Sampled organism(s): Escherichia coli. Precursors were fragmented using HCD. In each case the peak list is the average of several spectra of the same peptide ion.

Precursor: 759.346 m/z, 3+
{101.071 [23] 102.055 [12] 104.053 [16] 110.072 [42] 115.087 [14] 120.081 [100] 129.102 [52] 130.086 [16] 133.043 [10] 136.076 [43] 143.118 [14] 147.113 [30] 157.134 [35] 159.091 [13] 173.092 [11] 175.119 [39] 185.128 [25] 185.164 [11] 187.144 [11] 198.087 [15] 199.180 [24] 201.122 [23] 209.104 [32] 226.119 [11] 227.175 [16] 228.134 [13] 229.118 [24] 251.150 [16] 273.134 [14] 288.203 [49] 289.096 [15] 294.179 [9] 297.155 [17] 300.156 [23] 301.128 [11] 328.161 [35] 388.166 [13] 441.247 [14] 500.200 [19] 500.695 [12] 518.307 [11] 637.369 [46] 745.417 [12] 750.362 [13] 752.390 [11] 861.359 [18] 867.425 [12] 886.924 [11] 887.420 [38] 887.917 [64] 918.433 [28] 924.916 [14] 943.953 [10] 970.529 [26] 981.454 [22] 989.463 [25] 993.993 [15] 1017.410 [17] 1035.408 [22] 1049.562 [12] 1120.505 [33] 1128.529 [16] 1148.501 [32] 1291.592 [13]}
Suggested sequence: MDRDQTNSSLFNDDPVLHAT - probable
Formula: C94H146N28O36S
Explained intensity: 36%
Cleavages seen: 9 of 19
Protein match: Uncharacterized transcriptional regulator YjhU (yjhU, P39356)
Protein's organism: Escherichia coli
Order not fixed by the main ion series: M1-N7, P15-V16, H18-T20
Fragment assignments: 101.07 immonium Q | 102.06 y1-H2O | 104.05 immonium M | 110.07 immonium H | 120.08 immonium F | 173.09 y2-H2O | 328.16 y3 | 441.25 y4 | 500.20 b4-H2O | 518.31 int(PVLHA) | 637.37 y6 | 752.39 y7 | 861.36 b7 | 867.43 y8 | 981.45 y9 | 1017.41 b9-H2O | 1035.41 b9 | 1120.51 a10 | 1128.53 y10 | 1148.50 b10